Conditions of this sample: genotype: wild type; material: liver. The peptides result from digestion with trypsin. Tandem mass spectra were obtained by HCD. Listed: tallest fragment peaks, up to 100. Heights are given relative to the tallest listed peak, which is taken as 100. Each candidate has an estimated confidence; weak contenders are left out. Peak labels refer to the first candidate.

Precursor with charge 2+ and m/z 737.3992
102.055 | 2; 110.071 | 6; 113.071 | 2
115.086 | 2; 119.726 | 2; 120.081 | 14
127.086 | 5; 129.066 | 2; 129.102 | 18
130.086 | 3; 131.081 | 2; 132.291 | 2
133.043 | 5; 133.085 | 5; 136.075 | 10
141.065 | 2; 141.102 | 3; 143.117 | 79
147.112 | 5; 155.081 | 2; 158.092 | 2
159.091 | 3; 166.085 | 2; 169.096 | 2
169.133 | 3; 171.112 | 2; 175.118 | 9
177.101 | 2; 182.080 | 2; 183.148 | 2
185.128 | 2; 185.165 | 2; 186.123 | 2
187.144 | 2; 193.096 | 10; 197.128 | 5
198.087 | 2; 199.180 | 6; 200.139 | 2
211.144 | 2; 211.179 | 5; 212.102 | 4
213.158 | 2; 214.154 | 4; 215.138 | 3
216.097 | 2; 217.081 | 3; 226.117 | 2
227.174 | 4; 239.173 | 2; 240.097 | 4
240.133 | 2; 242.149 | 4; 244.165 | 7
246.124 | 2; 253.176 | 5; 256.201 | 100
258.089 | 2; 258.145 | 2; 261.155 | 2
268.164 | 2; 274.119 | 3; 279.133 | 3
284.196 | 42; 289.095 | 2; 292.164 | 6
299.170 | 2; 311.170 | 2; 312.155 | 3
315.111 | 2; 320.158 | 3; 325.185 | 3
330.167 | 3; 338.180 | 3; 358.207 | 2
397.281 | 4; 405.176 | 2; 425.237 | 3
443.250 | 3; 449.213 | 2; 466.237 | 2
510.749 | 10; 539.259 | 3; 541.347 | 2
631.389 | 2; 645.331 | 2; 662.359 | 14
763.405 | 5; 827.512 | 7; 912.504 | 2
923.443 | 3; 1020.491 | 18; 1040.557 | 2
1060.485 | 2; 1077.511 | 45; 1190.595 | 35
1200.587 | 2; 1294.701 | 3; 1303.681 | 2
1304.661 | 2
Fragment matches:
175.118,y(1) +R
338.180,y(2) +Y
466.237,y(3) +Q
662.359,y(5) +PV
763.405,y(6) +T
923.443,y(7) +C(cam)
1020.491,y(8) +P
510.749,y(8)²⁺
1077.511,y(9) +G
539.259,y(9)²⁺
1190.595,y(10) +L
1303.681,y(11) +L
171.112,b(1) +(cam)-L
284.196,b(2) +L
397.281,b(3) +L
158.092,y(1)-NH3
449.213,y(3)-NH3
645.331,y(5)-NH3
1060.485,y(9)-NH3
143.117,a(1)
256.201,a(2)
127.086,internal GP-CO
155.081,internal GP
169.133,internal PV-CO
197.128,internal PV
199.180,internal LL-CO
227.174,internal LL
258.089,internal PC(cam)
268.164,internal LGP
315.111,internal GPC(cam)
325.185,internal PVQ
133.043,immonium C(cam)
136.075,immonium Y
Peptide matches:
  (cam)-LLLGPC(cam)TPVQYR (fairly confident)
Monoisotopic mass: 1472.7810 Da | Share of listed intensity explained: 67% | Bond coverage: 10 of 11 | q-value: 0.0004